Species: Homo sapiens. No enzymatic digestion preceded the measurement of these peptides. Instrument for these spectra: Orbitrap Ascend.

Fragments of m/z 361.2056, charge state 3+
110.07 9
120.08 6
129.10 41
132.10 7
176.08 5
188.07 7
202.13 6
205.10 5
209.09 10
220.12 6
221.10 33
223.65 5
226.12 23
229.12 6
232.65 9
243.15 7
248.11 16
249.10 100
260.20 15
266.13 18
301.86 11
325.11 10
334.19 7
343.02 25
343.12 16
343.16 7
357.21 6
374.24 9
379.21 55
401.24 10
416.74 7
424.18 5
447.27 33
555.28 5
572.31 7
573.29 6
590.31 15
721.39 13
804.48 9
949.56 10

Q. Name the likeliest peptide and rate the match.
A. QHLIDTNKI (prob. 99%)

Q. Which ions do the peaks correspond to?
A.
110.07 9 imm H
120.08 6 n/a
129.10 41 n/a
132.10 7 y1
176.08 5 n/a
188.07 7 n/a
202.13 6 n/a
205.10 5 n/a
209.09 10 n/a
220.12 6 n/a
221.10 33 n/a
223.65 5 n/a
226.12 23 n/a
229.12 6 int. ID
232.65 9 n/a
243.15 7 int. NK
248.11 16 b2-H2O
249.10 100 b2-NH3
260.20 15 y2
266.13 18 b2
301.86 11 n/a
325.11 10 n/a
334.19 7 n/a
343.02 25 n/a
343.12 16 n/a
343.16 7 n/a
357.21 6 y3-NH3
374.24 9 y3
379.21 55 b3
401.24 10 n/a
416.74 7 n/a
424.18 5 n/a
447.27 33 n/a
555.28 5 n/a
572.31 7 y5-H2O
573.29 6 y5-NH3
590.31 15 y5
721.39 13 n/a
804.48 9 n/a
949.56 10 n/a

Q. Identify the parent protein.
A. Dedicator of cytokinesis protein 10 (DOCK10, Q96BY6), residues 1003 to 1011.

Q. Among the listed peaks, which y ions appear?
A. y1, y2, y3 and y5.

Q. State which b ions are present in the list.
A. b2 and b3.